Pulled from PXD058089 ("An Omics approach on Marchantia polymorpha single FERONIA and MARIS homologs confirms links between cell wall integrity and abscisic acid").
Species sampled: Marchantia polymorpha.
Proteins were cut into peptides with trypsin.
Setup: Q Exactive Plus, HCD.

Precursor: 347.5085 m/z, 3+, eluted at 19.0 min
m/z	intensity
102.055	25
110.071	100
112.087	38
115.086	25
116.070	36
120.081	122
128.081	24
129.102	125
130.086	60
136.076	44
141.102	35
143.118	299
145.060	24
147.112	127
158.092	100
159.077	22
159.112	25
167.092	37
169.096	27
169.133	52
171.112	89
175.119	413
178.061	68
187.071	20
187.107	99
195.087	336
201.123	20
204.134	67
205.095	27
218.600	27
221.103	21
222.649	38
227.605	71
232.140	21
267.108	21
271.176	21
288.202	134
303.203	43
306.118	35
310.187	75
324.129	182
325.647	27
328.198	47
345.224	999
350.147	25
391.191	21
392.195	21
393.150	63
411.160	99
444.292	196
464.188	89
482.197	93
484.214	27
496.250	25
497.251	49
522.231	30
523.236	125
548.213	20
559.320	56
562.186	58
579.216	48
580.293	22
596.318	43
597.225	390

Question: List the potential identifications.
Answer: GHESADVGIR
Reliability: 99%

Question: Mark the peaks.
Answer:
ion	m/z
E immonium	102.055
H immonium	110.071
R-NH3 immonium	112.087
int. GI-CO	143.118
y1-NH3+	158.092
int. SA	159.077
a2+	167.092
int. GI	171.112
y1+	175.119
int. AD	187.071
b2+	195.087
y4++	222.649
int. HE	267.108
y2-NH3+	271.176
y2+	288.202
b3-H2O+	306.118
b3+	324.129
y3-NH3+	328.198
y3+	345.224
b4-H2O+	393.150
b4+	411.160
y4+	444.292
b5-H2O+	464.188
b5+	482.197
y5+	559.320
b6-H2O+	579.216
b6+	597.225